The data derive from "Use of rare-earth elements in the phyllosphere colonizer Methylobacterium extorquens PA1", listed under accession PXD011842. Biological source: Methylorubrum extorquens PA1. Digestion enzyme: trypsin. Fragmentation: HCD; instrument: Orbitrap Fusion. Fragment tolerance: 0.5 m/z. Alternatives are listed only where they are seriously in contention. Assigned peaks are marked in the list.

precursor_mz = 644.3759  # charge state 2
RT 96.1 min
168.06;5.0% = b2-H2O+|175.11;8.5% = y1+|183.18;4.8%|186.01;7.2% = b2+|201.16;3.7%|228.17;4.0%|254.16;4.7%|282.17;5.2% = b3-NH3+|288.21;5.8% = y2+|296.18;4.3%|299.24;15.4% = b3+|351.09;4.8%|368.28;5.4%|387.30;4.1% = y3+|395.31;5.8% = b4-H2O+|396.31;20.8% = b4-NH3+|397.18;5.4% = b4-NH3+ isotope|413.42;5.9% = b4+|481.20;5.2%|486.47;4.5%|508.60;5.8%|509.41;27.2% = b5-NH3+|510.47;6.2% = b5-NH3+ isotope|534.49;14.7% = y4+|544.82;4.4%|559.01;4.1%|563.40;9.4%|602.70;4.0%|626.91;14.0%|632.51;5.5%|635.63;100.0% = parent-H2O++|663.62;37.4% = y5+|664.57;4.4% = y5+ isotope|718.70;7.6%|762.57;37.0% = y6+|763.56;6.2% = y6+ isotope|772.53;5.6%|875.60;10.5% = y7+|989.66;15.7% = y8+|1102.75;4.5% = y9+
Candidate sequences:
1. QGLNLVEFVLR (confidence 99%)
Chemical formula: C59H98N16O16
Calculated monoisotopic mass: 1286.7347 Da
Error: +2.0 ppm
Share of listed intensity explained: 78%
Cleavages seen: 9 of 10
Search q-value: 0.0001
Protein match: Protein tyrosine phosphatase (BK022_13965, A0A1S1P6E7)
Residues: 106-116
Taxon: Methylorubrum extorquens
Residues the ladder does not order: Q1-G2